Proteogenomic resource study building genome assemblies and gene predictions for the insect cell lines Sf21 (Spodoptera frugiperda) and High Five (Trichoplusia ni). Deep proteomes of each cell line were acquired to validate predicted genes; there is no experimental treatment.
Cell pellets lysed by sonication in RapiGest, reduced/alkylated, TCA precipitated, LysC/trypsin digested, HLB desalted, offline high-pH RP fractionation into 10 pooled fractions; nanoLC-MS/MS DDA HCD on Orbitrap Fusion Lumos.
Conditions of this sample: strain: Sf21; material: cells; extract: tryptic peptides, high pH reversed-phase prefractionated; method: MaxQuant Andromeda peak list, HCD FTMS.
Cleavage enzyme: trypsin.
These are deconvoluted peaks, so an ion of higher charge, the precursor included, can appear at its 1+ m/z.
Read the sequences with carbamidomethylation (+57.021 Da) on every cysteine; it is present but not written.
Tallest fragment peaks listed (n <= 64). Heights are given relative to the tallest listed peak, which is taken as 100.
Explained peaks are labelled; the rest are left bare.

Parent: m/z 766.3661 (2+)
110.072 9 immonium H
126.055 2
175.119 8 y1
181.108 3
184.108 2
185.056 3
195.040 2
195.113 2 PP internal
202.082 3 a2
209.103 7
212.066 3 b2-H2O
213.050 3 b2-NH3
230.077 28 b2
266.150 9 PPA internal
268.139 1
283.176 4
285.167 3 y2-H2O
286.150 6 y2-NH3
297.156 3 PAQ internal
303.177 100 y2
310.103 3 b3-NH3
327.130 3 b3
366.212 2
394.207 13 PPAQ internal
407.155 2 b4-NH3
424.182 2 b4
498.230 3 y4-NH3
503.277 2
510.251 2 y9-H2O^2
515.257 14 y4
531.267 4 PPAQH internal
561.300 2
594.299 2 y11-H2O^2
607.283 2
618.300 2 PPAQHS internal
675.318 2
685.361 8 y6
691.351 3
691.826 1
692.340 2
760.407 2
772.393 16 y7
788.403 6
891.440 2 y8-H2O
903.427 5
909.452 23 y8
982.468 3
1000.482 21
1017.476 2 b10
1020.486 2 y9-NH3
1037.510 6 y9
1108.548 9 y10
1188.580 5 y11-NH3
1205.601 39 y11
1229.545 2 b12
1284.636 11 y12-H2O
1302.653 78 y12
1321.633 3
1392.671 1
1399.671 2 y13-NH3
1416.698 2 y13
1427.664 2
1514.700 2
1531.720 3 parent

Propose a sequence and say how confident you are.
DNPPAQHSGLPDQR (confident, 99%)

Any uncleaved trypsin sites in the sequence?
None.

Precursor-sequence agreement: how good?
Calc. m/z 766.3660, error +0.1 ppm.